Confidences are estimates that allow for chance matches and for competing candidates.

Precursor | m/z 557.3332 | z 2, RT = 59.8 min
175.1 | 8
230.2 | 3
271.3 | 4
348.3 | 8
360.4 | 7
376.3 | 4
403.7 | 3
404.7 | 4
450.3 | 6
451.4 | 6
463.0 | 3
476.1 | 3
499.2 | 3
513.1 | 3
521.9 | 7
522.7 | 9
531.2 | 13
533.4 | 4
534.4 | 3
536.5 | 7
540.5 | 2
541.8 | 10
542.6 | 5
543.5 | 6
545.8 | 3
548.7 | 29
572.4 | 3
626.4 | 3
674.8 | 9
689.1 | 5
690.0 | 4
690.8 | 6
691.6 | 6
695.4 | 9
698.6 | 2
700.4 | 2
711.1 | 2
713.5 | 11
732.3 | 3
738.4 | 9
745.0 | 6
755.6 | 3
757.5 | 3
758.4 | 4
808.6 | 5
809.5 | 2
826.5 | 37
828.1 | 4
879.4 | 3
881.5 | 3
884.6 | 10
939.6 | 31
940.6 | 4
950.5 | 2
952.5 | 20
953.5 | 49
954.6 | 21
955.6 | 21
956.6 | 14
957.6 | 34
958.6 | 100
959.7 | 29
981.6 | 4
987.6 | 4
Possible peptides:
1. [TMTpro]-ASYSLIR | very high
Mods: a TMTpro tag on the N-terminus; Calculated monoisotopic mass: 1112.6514 Da; Cleavages seen: 5 of 6; Protein match: Heterochromatin protein 1-binding protein 3 (Hp1bp3, Q3TEA8); Residues: 276-282; Precursor neutral mass: 1112.652 Da; Peptide ends: one end was not made by the enzyme
Peak identities:
- 175.1: y1
- 738.4: y6
- 376.3: b1
- 626.4: b3
- 713.5: b4
- 826.5: b5
- 939.6: b6
- 271.3: y2-NH3
- 695.4: b4-H2O
- 348.3: a1
- 548.7: precursor-H2O^2
- 940.6: b6 13C

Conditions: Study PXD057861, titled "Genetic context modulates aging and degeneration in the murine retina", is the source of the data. The sample was obtained from Mus musculus. Conditions of this sample: material: retina; mixed conditions: nine mouse strains at 4, 12 and 18 months, both sexes, plus pooled carrier channel. The peptides result from digestion with trypsin. MS instrument: Orbitrap Eclipse | fragmentation: CID. Fragment masses are of low resolution, good to about 0.5 m/z.